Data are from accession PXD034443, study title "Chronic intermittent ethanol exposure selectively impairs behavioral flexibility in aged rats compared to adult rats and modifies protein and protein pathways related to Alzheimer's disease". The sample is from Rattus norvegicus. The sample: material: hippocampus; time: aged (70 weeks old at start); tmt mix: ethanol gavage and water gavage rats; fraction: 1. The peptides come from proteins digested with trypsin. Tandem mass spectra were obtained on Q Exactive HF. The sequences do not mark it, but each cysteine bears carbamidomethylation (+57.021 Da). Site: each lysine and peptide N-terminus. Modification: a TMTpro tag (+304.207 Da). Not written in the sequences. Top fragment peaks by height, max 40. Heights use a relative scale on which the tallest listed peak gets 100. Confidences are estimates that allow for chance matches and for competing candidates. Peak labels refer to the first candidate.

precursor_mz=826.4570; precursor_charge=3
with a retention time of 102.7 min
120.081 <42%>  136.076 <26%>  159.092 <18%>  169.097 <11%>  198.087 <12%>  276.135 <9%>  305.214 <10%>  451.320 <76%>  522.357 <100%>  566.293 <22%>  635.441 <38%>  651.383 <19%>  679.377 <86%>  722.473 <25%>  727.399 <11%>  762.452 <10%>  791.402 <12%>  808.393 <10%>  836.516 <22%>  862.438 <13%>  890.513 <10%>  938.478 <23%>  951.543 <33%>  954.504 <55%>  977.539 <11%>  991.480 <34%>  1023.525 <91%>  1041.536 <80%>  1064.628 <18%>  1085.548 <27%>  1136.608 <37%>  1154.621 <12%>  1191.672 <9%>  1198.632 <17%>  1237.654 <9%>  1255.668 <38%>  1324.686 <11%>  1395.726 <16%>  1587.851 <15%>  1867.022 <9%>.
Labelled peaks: [(120.081, "imm(F)"), (276.135, "FQ internal"), (305.214, "cleaved tag"), (451.320, "y1"), (522.357, "y2"), (566.293, "b2"), (635.441, "y3"), (651.383, "a3"), (679.377, "b3"), (722.473, "y4"), (762.452, "b4-CH4SO"), (836.516, "y5"), (951.543, "y6"), (954.504, "b5"), (977.539, "b6-CH4SO"), (1023.525, "b6-H2O"), (1041.536, "b6"), (1064.628, "y7"), (1136.608, "b7-H2O"), (1154.621, "b7"), (1191.672, "b8-CH4SO"), (1237.654, "b8-H2O"), (1255.668, "b8"), (1324.686, "b9-H2O"), (1395.726, "b10-H2O")]
Top hit: M(ox)NLFQSITSALDNSLAK
Certainty: 99%
Other possibilities: none
Mods: oxidation on M1
Elemental formula: C96[13C]14H183N23[15N]4O34S
Calculated mass: 2476.3493 Da
Error: -0.0 ppm
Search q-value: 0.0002
Species: Rattus norvegicus